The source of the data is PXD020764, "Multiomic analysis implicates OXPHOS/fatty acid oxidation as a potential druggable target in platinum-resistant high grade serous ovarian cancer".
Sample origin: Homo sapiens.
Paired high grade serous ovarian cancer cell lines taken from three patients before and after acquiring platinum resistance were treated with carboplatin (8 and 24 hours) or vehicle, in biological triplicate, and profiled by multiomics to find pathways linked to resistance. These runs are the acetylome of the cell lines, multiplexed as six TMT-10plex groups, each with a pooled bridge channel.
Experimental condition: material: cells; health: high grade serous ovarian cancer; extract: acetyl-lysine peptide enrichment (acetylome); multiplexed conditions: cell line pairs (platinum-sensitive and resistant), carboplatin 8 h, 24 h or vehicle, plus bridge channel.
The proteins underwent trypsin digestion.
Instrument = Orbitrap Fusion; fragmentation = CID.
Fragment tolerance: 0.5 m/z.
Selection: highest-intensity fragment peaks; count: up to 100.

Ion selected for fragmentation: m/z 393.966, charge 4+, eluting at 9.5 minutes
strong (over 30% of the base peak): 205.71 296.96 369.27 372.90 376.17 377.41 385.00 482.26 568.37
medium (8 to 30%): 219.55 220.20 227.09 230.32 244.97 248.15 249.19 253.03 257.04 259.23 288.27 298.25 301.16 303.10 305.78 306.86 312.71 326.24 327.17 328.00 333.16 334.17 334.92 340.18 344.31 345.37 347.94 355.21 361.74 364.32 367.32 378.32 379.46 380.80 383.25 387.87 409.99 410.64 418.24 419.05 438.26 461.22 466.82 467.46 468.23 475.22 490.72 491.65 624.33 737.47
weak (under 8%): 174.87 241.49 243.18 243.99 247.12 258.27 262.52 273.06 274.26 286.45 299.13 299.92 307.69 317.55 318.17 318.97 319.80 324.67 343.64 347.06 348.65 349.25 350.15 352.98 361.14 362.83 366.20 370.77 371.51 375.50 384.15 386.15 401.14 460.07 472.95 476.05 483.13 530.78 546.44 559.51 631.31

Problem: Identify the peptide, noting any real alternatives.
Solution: (tmt)-AHGELPEQHK(ac)R (confidence 99%)

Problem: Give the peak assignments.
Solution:
301.16: b1
312.71: b4^2
345.37: y2
369.27: b5^2
438.26: b2
475.22: y7^2
482.26: y3
483.13: y3 iso1
568.37: y9^2
624.33: b4
737.47: b5

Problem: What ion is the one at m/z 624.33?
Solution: At m/z 624.33: b4, corresponding to the first 4 residues (AHGE), charge 1+.